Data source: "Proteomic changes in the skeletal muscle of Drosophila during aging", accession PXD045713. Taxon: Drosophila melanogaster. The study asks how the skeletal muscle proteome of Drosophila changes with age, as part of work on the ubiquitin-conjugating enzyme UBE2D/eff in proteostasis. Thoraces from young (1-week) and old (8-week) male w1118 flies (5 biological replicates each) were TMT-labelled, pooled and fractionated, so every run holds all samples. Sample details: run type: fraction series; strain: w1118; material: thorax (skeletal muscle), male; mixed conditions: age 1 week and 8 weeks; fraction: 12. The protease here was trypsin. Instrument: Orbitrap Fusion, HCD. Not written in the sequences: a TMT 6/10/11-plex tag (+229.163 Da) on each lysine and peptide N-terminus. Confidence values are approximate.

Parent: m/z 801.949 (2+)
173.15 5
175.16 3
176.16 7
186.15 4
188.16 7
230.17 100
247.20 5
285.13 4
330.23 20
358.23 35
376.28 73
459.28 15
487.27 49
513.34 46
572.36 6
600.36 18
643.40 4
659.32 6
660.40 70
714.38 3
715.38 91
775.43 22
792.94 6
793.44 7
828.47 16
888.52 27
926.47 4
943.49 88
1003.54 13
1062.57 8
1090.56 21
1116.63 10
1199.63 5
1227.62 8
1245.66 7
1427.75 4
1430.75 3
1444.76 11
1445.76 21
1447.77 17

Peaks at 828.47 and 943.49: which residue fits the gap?
Delta = 115.02; match: aspartate (D) (residue mass 115.03).

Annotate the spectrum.
whole tag 230.17
b4 715.38
b6 943.49
y1 376.28
y3 660.40
b2 487.27
y2 513.34
b1 358.23
y5 888.52
y4 775.43
b7 1090.56
a1 330.23
b3 600.36
b5 828.47
a2 459.28
y6 1003.54
y7 1116.63
b8 1227.62
a7 1062.57
parent-NH3^2 793.44
y8 1245.66
parent-H2O^2 792.94
a3 572.36
a8 1199.63
internal FH 285.13
b6-NH3 926.47

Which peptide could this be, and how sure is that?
{"QELDIDFHK": "99%"}

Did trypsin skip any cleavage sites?
No missed sites.

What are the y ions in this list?
y1, y2, y3, y4, y5, y6, y7 and y8.

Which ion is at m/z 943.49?
mz=943.49; ion=b6; description=the first 6 residues (QELDID), charge 1+